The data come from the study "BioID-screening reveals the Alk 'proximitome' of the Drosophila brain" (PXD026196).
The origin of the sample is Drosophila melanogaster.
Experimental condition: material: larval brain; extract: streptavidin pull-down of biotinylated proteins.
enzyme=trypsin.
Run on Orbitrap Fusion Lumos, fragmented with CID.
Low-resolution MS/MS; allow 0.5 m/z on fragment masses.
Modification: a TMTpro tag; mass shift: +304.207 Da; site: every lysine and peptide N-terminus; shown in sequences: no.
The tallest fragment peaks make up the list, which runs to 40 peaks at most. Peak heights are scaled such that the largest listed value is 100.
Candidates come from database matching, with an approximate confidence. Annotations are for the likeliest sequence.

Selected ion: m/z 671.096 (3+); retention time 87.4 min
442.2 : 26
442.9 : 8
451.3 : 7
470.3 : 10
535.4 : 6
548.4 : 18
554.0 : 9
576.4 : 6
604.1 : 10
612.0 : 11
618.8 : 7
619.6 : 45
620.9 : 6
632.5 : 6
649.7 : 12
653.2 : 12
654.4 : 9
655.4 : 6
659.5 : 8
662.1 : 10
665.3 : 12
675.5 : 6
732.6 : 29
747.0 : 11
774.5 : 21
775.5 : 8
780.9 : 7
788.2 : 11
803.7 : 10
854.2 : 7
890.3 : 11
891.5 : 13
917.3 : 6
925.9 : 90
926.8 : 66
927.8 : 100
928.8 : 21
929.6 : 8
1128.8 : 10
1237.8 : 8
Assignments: 451.3 [y1 +K]; 442.2 [y2 2+ +K]; 535.4 [y4 2+ +AD]; 1237.8 [y6 +PA]; 619.6 [y6 2+]; 747.0 [y9 2+ +GVV]; 803.7 [y10 2+ +L]; 576.4 [b3 +TLG]; 675.5 [b4 +V]; 774.5 [b5 +V]; 1128.8 [b9]; 780.9 [b10 2+ +K]; 548.4 [a3]; 665.3 [parent-H2O 3+]; 775.5 [b5 M+1]
Plausible peptides:
1. TLGVVPAADKK 99%
Bonds covered: 8 of 10; Measured neutral mass: 2010.266 Da; Residues the ladder does not order: P6-A7, A8-D9